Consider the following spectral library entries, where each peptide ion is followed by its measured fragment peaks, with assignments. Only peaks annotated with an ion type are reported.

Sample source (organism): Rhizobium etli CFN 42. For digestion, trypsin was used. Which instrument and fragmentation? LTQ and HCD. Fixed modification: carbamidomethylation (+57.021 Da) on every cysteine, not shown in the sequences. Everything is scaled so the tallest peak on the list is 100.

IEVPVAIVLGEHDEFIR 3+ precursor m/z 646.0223
110.0718	2	immonium H
120.0813	7	immonium F
157.1341	3	internal AI-CO
169.1341	20	internal VP-CO
175.1196	13	y1
185.1292	4	internal AI
185.1655	3	internal IV-CO
187.0718	3	internal GE
197.1291	18	internal VP
201.1241	4	internal EV-CO
213.1603	3	internal IV
215.1397	42	a2
229.1193	2	internal EV
243.1347	100	b2
268.1664	27	internal PVA
284.1978	6	internal VAI
288.2036	3	y2
300.1563	3	internal LGE
342.2033	7	b3
367.2354	6	internal VPVA
381.2508	20	internal PVAI
383.2666	2	internal VAIV
435.2724	3	y3
480.3195	17	internal PVAIV
501.7371	4	y8++
532.2924	14	y14+++
558.2795	7	y9++
564.3154	7	y4
593.4040	5	internal PVAIVL
607.8135	10	y10++
664.3558	8	y11++
679.3444	5	y5
699.8747	27	y12++
749.4092	9	y13++
797.9355	37	y14++
816.4033	11	y6
847.4694	9	y15++
945.4432	7	y7
1002.4672	50	y8
1115.5515	40	y9
1214.6202	33	y10
1327.7050	10	y11
1398.7439	9	y12
Match confidence: very high

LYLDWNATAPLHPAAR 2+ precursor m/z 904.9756
110.0717	13	immonium H
136.0762	13	immonium Y
159.0922	7	immonium W
175.1196	21	y1
249.1605	40	a2
277.1554	36	b2
301.1311	5	internal WN
302.1137	6	internal DW
372.1678	3	internal WNA
390.2401	3	b3
392.1835	10	internal YLD
414.2470	80	y4
415.1993	6	internal LDW
416.1585	4	internal DWN
505.2669	13	b4
551.3056	16	y5
578.2620	4	internal YLDW
644.3380	4	y12-NH3++
652.8466	6	y12++
664.3927	3	y6
691.3461	6	b5
710.3657	3	y13++
744.4169	4	y7-NH3
758.3929	3	y14-NH3++
761.4437	100	y7
766.9050	6	y14++
788.3636	5	b6-NH3
805.3835	5	b6
832.4810	44	y8
876.4190	5	b7
933.5289	67	y9
977.4832	4	b8
1004.5673	51	y10
1030.5040	5	b9-H2O
1048.5137	4	b9
1101.5829	8	y11-NH3
1118.6095	65	y11
1304.6891	26	y12
1367.7091	3	a12
1395.7020	8	b12
1402.6941	3	y13-NH3
1419.7152	25	y13
1532.7961	8	y14
Match confidence: very high

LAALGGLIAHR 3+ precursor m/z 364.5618
110.0717	8	immonium H
115.0870	8	internal AA-CO
143.0819	5	internal AA
143.1184	5	internal LG-CO
157.1340	73	a2
158.0929	5	y1-NH3
171.1137	4	internal LG
175.1194	36	y1
185.1290	33	b2
192.1115	1	y3++
199.1811	3	internal LI-CO
209.1039	6	internal AH
227.1761	1	internal LI
228.1348	12	internal LGG
242.1507	2	internal ALG
248.6539	6	y4++
256.1661	6	b3
295.1526	7	y2-NH3
299.1719	7	internal ALGG
312.1786	16	y2
333.7074	4	y6++
341.2196	4	internal LGGL
362.2174	8	y7++
366.1894	6	y3-NH3
383.2159	50	y3
418.7595	5	y8++
455.2989	3	a6
479.2718	2	y4-NH3
483.2943	4	b6
496.3001	37	y4
609.3845	8	y5
666.4055	16	y6
706.4015	7	y7-NH3
723.4276	100	y7
836.5125	13	y8
Match confidence: very high

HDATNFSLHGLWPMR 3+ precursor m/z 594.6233
110.0716	100	immonium H
120.0811	17	immonium F
158.0923	4	y1-NH3
159.0916	4	immonium W
175.1194	23	y1
253.0938	31	b2
306.1199	4	b3-H2O
324.1306	4	b3
378.1598	7	b7-H2O++
386.1873	8	y3-NH3
387.1640	4	b7++
403.2129	27	y3
448.7325	43	y7++
512.2367	9	b9++
539.2217	16	b5
540.7477	18	b10++
588.6208	8	precursor-H2O+++
589.2921	35	y4
597.2891	7	b11++
679.3457	4	y11++
686.2921	10	b6
702.3762	14	y5
729.8716	6	y12++
755.3097	16	b7-H2O
759.3983	95	y6
765.3889	13	y13++
773.3213	15	b7
814.3937	4	y14-NH3++
822.9012	18	y14++
858.4155	11	a8
868.3969	16	b8-H2O
886.4074	26	b8
896.4576	44	y7
1009.5447	11	y8
1096.5742	16	y9
1243.6313	5	y10
Match confidence: very high

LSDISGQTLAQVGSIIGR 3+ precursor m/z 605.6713
173.1291	9	a2
175.1195	15	y1
183.1133	3	b2-H2O
201.1239	13	b2
232.1411	9	y2
273.1202	4	internal SGQ
298.1406	85	b3-H2O
316.1511	14	b3
345.2252	13	y3
401.2411	7	a4
406.2443	7	y8-H2O++
429.2366	5	b4
458.3104	7	y4
516.2692	3	b5
545.3423	15	y5
557.8288	10	y11++
584.3505	5	y6-H2O
602.3638	100	y6
701.3495	6	b7
701.4321	41	y7
784.3861	14	b8-H2O
802.3961	14	b8
812.4645	7	y8-NH3
829.4913	29	y8
883.5077	5	y9-NH3
897.4751	6	b9-H2O
900.5292	28	y9
915.4796	7	b9
968.5082	4	b10-H2O
986.5165	5	b10
1013.6195	5	y10
1096.5642	6	b11-H2O
1097.5487	3	b11-NH3
Match confidence: very high

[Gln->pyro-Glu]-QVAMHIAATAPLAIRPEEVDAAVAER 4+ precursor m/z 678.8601
110.0718	2	immonium H
175.1196	9	y1
183.1498	17	internal PL-CO
211.1448	8	internal PL
282.1820	4	internal APL
304.1625	2	y2
358.1635	3	internal EEV
367.6875	2	b7++
375.1999	14	y3
403.2041	3	b8++
444.7249	8	b9-H2O++
453.7298	3	b9++
474.2690	16	y4
480.2434	6	y9++
522.2512	4	a5
545.3060	15	y5
550.2462	17	b5
579.3180	31	y16+++
616.3436	15	y6
635.3350	4	a6
663.3305	21	b6
671.3425	3	y12++
727.8859	17	y13++
731.3707	13	y7
734.3676	21	b7
754.4007	2	y14-H2O++
763.4046	66	y14++
805.4044	22	b8
819.9465	40	y15++
830.4396	3	y8
859.4657	3	y16-H2O++
859.9685	4	y16-H2O++ isotope
868.4733	100	y16++
888.4421	46	b9-H2O
903.9931	4	y17++
941.9986	7	b18++
954.5231	4	y18++
959.4803	30	y9
977.4896	20	b10
1049.0474	9	b20++
1084.5681	3	b21++
1120.0845	3	b22++
1185.5781	5	y11
Match confidence: very high